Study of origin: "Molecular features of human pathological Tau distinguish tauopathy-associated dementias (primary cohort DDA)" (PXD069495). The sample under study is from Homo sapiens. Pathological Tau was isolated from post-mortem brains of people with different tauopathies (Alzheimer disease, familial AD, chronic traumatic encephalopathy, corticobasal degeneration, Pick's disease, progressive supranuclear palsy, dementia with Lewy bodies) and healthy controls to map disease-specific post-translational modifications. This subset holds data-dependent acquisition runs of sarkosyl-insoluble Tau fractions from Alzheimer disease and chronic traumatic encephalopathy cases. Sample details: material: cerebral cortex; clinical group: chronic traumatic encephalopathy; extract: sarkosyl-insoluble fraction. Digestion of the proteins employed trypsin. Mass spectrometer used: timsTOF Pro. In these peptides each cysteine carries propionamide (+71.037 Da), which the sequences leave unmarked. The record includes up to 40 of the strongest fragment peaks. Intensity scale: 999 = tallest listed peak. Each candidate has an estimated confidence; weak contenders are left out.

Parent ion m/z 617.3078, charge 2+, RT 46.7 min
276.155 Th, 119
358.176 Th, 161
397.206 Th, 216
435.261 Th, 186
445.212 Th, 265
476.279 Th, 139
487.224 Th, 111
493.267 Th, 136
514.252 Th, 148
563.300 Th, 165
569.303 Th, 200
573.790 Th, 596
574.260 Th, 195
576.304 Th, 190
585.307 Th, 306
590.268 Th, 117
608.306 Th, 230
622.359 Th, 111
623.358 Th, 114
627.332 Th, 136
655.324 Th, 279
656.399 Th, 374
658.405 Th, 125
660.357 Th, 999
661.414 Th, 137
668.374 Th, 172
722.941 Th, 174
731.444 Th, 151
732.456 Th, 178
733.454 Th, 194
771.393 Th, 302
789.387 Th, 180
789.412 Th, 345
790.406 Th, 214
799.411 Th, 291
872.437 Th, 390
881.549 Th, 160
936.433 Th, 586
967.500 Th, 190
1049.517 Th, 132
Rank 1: SPLM(+15.99)EPSSIEK
Probability: 99%
Modified residues: oxidation on M4
Calculated monoisotopic mass: 1232.5959 Da
Precursor mass error: +4.2 ppm
Backbone bonds with an ion: 7 of 10
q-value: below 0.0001
Protein match: Proteasome subunit alpha type-5 (PSMA5, P28066)
Position in protein: 56-66
Measured neutral mass: 1232.601 Da
Residues whose order the peaks leave open: S7-I9, E10-K11
Fragment annotation:
* 276.155 = y2
* 563.300 = y5
* 660.357 = y6
* 936.433 = y8
* 1049.517 = y9
* 573.790 = y10 2+
* 445.212 = b4
* 574.260 = b5
* 771.393 = y7-H2O
* 872.437 = y8-CH4SO
* 585.307 = precursor-CH4SO 2+
* 608.306 = precursor-H2O 2+
* 358.176 = int(PLM(+15.99))
* 487.224 = int(PLM(+15.99)E)
* 514.252 = int(PSSIE)